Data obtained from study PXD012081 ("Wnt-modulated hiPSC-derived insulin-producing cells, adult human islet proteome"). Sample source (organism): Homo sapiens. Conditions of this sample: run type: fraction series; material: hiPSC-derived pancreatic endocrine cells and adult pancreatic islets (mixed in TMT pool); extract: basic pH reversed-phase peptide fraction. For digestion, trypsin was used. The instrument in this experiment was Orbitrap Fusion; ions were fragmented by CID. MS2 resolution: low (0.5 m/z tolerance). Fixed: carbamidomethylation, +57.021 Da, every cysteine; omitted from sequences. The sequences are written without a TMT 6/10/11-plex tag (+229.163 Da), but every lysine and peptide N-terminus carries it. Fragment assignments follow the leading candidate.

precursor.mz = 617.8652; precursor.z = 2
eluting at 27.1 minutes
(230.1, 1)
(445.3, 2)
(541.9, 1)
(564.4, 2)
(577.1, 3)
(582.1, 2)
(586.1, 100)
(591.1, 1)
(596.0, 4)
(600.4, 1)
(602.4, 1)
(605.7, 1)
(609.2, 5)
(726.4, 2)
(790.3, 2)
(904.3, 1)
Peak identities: {"b2 +TN": 445.3}
Putative IDs:
#1 TNPIGM(ox)K	0.90
Modifications: oxidation on M6; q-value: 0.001; Observed mass: 1233.716 Da